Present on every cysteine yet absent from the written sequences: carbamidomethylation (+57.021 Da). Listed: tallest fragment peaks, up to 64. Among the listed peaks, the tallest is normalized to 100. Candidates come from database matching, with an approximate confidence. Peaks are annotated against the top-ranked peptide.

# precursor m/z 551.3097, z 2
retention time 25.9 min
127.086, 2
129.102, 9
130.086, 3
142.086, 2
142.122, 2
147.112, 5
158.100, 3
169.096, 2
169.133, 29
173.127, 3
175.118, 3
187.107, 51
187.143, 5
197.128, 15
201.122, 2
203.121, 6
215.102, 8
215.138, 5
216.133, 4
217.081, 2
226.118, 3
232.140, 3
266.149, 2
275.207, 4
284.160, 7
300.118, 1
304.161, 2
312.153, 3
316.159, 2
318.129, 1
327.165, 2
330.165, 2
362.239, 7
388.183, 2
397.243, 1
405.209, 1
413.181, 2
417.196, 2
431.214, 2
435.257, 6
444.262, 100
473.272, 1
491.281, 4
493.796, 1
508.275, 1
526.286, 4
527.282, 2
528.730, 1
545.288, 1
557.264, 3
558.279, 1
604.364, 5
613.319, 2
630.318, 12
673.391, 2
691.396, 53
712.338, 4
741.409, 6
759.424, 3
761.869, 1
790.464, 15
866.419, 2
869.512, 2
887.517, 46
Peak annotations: 147.112: y1; 275.207: y2; 362.239: y3; 491.281: y4; 604.364: y5; 691.396: y6; 790.464: y7; 887.517: y8; 444.262: y8++; 493.796: y9++; 215.102: b2; 312.153: b3; 129.102: y1-H2O; 130.086: y1-NH3; 473.272: y4-H2O; 673.391: y6-H2O; 869.512: y8-H2O; 435.257: y8-H2O++; 187.107: a2; 284.160: a3; 169.133: internal VP-CO; 173.127: internal SL-CO; 197.128: internal VP; 201.122: internal SL; 216.133: internal SK; 217.081: internal ES; 330.165: internal SLE; 397.243: internal PVSL; 417.196: internal SLES; 526.286: internal PVSLE; 613.319: internal PVSLES
Proposed sequence: N[Deamidated]VPVSLESKK, 0.99
Modifications: deamidation on N1 | Elemental formula: C48H84N12O17 | Precursor mass error: -2.6 ppm | Share of listed intensity explained: 81% | Source protein: SAP domain-containing ribonucleoprotein (SARNP, P82979) | Residues: 111-120 | Taxon: Homo sapiens | Observed mass: 1100.605 Da | Stretches of unproven order: none

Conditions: Sample organism: Homo sapiens. The data were collected using HCD fragmentation.